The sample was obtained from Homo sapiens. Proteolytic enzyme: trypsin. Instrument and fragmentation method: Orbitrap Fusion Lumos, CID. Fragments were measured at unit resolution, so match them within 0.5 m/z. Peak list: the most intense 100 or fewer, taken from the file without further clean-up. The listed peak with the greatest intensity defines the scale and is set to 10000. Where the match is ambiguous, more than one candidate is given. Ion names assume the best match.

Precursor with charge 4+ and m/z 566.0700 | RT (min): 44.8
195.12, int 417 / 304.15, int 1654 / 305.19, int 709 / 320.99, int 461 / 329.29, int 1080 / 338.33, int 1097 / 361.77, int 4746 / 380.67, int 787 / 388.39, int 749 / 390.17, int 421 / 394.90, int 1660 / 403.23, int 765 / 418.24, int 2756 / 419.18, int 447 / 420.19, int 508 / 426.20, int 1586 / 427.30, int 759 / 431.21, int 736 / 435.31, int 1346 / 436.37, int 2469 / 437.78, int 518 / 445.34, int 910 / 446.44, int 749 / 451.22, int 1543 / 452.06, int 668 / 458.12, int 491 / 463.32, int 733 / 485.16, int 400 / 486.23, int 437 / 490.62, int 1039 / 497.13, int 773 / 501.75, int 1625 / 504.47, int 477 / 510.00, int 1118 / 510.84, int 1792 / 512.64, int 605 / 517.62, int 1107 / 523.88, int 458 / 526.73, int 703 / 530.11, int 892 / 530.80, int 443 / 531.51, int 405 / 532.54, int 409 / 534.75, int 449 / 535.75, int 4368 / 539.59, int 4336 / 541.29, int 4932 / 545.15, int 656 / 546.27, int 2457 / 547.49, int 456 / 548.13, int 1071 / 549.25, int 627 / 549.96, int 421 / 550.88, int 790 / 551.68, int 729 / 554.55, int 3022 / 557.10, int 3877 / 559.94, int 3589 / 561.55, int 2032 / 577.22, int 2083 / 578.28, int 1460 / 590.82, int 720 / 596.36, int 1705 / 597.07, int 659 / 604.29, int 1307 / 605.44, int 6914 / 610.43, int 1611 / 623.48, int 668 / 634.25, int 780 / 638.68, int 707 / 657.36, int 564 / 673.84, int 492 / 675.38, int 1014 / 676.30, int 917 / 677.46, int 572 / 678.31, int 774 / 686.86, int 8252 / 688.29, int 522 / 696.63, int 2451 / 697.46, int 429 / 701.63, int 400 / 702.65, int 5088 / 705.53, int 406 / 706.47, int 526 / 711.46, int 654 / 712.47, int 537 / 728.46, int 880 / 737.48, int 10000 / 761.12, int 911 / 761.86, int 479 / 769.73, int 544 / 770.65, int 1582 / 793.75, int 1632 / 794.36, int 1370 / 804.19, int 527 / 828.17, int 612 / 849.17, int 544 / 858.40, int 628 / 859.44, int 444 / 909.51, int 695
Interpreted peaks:
mz,ion
451.22,y1
426.20,y4(2+)
541.29,y6(2+)
605.44,y7(2+)
686.86,y8(2+)
737.48,y9(2+)
794.36,y10(2+)
546.27,b2
675.38,b3
338.33,b3(2+)
394.90,b4(2+)
445.34,b5(2+)
770.65,b10(2+) or b4-H2O
Proposed sequence: IK(tmtpro)ELTYQTEEDRK(tmtpro) 99%
PTMs: a TMTpro tag on K2 and a TMTpro tag on K13
Chemical formula: C87[13C]14H167N21[15N]4O32
Calculated mass: 2260.2560 Da
Precursor error: -2.3 ppm
Bonds covered: 8 of 12
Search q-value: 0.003
Species: Homo sapiens
Observed mass: 2260.251 Da